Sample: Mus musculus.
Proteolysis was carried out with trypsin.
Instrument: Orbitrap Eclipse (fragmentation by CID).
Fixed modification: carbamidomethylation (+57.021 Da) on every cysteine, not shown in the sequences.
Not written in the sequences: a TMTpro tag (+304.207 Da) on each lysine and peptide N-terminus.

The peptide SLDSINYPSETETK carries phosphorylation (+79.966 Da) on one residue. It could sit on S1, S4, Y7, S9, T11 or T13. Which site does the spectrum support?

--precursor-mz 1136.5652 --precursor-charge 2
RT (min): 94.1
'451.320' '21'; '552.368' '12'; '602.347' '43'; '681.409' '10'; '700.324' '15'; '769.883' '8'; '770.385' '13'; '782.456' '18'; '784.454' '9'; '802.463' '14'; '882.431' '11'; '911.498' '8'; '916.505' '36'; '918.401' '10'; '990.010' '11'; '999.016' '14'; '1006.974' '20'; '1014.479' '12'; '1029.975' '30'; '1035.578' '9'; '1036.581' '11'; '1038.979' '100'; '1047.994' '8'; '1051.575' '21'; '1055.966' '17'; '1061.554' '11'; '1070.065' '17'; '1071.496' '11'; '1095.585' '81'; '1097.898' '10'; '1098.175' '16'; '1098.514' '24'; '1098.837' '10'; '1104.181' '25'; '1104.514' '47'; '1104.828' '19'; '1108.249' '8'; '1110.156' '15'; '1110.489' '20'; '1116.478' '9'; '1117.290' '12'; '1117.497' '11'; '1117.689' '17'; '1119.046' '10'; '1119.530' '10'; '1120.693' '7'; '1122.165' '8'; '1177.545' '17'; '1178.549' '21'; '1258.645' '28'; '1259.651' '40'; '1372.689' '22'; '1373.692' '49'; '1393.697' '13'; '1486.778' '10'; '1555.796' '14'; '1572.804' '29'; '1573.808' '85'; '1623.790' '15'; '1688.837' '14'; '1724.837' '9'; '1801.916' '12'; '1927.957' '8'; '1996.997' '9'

Looking at b(3) at 700.324 and y(11) at 1572.804, the match is with S1, not with S4. S1 accounts for y(8) at 1258.645, y(9) at 1372.689 and y(11) at 1572.804, which Y7 cannot do. ion(s): y(7) at 1095.585, y(8) at 1258.645 and y(11) at 1572.804 | fits: S1 | does not fit: S9. The position is S1, as in S[Phospho]LDSINYPSETETK.

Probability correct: 99%
Annotation: 451.320 [y(1)] | 552.368 [y(2)] | 602.347 [b(3)-98] | 681.409 [y(3)] | 700.324 [b(3)] | 782.456 [y(4)] | 802.463 [b(5)-98] | 882.431 [b(5)-18] | 911.498 [y(5)] | 916.505 [b(6)-98] | 1014.479 [b(6)] | 1095.585 [y(7)] | 1177.545 [b(7)] | 1178.549 [b(7) M+1] | 1258.645 [y(8)] | 1259.651 [y(8) M+1] | 1372.689 [y(9)] | 1572.804 [y(11)]